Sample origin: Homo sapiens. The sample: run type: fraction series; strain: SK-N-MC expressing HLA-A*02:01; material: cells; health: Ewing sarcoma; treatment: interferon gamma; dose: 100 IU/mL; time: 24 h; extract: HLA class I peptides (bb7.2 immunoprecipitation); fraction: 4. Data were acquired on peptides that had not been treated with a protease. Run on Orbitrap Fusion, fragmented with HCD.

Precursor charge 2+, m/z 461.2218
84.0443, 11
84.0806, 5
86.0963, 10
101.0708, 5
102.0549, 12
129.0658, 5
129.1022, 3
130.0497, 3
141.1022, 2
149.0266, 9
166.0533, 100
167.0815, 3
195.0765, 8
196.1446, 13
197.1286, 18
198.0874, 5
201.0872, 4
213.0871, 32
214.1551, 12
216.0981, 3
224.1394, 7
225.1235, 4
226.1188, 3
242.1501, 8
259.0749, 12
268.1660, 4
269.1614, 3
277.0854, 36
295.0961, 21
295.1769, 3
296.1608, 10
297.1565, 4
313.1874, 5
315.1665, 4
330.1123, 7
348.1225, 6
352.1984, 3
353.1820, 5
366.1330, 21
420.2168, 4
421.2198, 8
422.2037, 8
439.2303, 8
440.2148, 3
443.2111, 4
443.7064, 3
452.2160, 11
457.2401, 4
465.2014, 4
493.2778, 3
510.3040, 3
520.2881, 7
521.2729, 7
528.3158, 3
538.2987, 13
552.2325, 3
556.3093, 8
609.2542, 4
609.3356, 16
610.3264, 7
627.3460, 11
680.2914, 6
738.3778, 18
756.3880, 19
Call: QLAGSVAEM(ox) - 0.99
Elemental formula: C37H64N10O15S; Intensity explained: 70%; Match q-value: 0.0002
Peak identities: 166.05 y1, 277.09 y2-H2O, 366.13 y3, 295.10 y2, 756.39 b8, 738.38 b8-H2O, 609.34 b7-H2O, 538.30 b6-H2O, 102.05 Imm-E, 214.16 a2, 84.04 Imm-E-H2O, 627.35 b7, 452.22 parent-H2O²⁺, 86.10 Imm-L/I, 296.16 b3-NH3, 242.15 b2, 556.31 b6, 439.23 b5-H2O, 224.14 b2-H2O, 348.12 y3-H2O, 680.29 y7, 313.19 b3, 129.07 int AG, 198.09 int AGS-H2O, 353.18 b4-NH3, 101.07 a1, 457.24 b5, 225.12 b2-NH3, 609.25 y6, 465.20 y4, 201.09 int AE, 315.17 int AGSV, 295.18 b3-H2O, 352.20 b4-H2O, 440.21 b5-NH3, 216.10 int AGS, 528.32 a6, 552.23 y5